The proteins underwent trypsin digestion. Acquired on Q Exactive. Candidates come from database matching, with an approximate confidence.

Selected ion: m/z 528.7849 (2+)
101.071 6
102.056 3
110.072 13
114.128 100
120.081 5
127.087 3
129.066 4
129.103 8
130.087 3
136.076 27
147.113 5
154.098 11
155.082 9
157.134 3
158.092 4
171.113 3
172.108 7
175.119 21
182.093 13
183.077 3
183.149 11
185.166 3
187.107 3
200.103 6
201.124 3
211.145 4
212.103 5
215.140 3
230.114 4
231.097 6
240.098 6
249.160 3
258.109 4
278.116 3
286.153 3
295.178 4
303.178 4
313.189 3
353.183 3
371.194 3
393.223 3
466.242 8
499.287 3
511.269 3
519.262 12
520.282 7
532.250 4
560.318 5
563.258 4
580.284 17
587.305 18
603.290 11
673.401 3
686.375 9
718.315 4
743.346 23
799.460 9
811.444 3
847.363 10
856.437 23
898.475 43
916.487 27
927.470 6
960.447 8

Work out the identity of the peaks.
[(175.119, "y1 +R"), (393.223, "y3 +FA"), (587.305, "y5 +GH"), (686.375, "y6 +V"), (799.460, "y7 +L"), (258.109, "b2 +QE"), (371.194, "b3 +L"), (158.092, "y1-NH3"), (240.098, "b2-H2O"), (353.183, "b3-H2O"), (101.071, "a1"), (230.114, "a2"), (102.056, "imm. E"), (110.072, "imm. H"), (120.081, "imm. F")]

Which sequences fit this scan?
QELVGHFAR
How sure: 99%
Alternative assignments: none found

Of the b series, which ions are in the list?
b2 and b3.